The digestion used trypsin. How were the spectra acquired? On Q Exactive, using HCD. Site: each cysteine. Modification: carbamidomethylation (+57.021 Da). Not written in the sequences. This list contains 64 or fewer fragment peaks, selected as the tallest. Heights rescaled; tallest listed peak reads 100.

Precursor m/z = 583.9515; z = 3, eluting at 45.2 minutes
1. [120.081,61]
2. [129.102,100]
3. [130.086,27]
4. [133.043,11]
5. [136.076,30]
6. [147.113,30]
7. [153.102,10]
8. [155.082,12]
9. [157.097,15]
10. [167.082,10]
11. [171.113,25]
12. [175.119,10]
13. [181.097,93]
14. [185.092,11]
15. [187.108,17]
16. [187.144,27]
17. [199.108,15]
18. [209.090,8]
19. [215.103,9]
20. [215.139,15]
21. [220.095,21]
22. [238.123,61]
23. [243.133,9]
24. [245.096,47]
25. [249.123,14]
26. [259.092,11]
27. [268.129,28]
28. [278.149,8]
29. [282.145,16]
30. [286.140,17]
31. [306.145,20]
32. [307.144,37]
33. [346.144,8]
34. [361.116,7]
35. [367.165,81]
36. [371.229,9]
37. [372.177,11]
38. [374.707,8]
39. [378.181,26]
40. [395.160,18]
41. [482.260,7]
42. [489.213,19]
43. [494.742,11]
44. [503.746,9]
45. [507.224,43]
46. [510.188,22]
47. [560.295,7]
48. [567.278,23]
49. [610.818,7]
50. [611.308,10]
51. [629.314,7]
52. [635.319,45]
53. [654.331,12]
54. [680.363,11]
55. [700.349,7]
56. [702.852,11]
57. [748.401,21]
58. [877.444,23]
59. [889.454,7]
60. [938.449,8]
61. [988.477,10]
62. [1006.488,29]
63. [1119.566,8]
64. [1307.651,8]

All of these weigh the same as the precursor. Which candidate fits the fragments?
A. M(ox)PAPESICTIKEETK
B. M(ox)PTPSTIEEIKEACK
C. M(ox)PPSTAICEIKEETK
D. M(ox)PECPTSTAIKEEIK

Select B (M(ox)PTPSTIEEIKEACK). Tally of matched b and y ions: 2 for A, 18 for B, 3 for C and 2 for D.

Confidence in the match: firm, 99%
Assignments: y1-18 at 129.102, y1-17 at 130.086, imm C(cam) at 133.043, y1 at 147.113, b2-64 at 181.097, b2 at 245.096, int. TPS-18 at 268.129, b3-64 at 282.145, int. TPS at 286.140, y2 at 307.144, b3 at 346.144, int. EAC at 361.116, int. EIK at 371.229, int. IEE at 372.177, y6^2 at 374.707, y3 at 378.181, y4-18 at 489.213, y8-18^2 at 494.742, y8^2 at 503.746, y4 at 507.224, y9^2 at 560.295, b6-64 at 567.278, y10^2 at 610.818, y5 at 635.319, y11^2 at 654.331, b7-64 at 680.363, y12^2 at 702.852, y6 at 748.401, y7 at 877.444, b9-64 at 938.449, y8-18 at 988.477, y8 at 1006.488, y9 at 1119.566, y11 at 1307.651